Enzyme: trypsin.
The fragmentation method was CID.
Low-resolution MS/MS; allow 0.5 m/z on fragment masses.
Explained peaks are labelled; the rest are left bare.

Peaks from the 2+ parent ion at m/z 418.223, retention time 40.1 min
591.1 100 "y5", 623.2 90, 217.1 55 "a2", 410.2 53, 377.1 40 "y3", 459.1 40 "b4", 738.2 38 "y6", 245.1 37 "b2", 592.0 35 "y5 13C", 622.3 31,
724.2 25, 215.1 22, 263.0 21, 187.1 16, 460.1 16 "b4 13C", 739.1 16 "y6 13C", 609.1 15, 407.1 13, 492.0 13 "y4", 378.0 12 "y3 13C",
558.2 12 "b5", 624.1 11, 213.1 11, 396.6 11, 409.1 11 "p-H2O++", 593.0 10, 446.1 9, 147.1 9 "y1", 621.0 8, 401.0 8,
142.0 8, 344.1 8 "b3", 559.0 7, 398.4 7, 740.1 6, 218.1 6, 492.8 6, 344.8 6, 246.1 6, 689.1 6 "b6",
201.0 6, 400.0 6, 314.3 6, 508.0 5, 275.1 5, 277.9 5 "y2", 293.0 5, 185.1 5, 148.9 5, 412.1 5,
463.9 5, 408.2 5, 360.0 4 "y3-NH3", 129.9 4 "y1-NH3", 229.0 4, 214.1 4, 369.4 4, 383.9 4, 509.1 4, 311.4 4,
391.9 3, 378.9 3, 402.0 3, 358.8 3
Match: PFVDVMK (confident, 99%)
Formula: C39H62N8O10S | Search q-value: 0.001